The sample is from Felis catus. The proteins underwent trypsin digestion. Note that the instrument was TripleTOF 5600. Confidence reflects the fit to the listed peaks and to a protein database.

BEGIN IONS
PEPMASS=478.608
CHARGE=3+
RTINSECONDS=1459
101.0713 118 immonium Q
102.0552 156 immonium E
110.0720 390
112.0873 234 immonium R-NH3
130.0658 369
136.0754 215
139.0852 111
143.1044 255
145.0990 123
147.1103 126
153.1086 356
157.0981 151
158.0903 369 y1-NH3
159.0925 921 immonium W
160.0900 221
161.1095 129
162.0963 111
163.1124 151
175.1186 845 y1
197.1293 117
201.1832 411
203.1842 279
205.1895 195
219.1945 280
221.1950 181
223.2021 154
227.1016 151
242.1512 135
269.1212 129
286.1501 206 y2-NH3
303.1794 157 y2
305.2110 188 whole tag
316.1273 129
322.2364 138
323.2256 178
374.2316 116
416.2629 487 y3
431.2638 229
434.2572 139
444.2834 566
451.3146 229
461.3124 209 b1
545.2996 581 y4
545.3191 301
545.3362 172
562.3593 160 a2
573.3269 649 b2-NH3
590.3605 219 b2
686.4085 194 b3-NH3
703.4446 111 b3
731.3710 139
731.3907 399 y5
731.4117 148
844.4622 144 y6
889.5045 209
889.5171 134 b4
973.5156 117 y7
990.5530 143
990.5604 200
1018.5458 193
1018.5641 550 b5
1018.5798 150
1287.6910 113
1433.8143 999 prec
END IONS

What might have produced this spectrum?
(+304.21)-RELWELQR (0.99)